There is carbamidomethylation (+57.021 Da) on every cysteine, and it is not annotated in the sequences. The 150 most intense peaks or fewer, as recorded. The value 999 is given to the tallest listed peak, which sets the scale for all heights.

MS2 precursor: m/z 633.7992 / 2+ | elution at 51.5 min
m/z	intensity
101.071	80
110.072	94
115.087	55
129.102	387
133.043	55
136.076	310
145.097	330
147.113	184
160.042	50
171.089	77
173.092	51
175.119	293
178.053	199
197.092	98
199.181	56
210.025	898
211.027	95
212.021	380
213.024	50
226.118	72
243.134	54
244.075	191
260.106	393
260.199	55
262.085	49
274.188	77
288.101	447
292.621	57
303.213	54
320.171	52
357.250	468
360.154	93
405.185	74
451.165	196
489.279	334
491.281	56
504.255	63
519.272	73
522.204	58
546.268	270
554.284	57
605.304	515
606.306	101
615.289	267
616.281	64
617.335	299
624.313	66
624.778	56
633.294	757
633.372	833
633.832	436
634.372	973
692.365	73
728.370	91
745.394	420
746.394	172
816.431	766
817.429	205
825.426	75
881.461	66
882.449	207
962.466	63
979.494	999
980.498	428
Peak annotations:
- 175.12: y1
- 274.19: y2
- 489.28: y4
- 617.34: y5
- 745.39: y6
- 816.43: y7
- 979.49: y8
- 288.10: b2
- 451.17: b3
- 522.20: b4
- 728.37: y6-NH3
- 962.47: y8-NH3
- 260.11: a2
- 101.07: immonium Q
- 133.04: immonium C(cam)
- 136.08: immonium Y
- 746.39: y6 13C
- 817.43: y7 13C
- 980.50: y8 13C
Putative IDs: {"(+26.02)-TCYAQQSQVR": 0.85}
Theoretical neutral mass: 1265.5823 Da
Intensity explained: 38%
Cleavages seen: 7 of 9
Source protein: Small ribosomal subunit protein eS1 (RpS3A, P55830)
Residues: 156-165
Organism: Drosophila melanogaster
Precursor neutral mass: 1265.584 Da
Residues the ladder does not order: T1-C2, S7-Q8

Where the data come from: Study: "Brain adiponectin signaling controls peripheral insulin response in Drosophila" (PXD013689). This one is from Drosophila melanogaster. The sample: material: whole larvae lysate; extract: anti-Myc immunoprecipitation. Peptides were produced with trypsin as the protease. Which instrument? Q Exactive.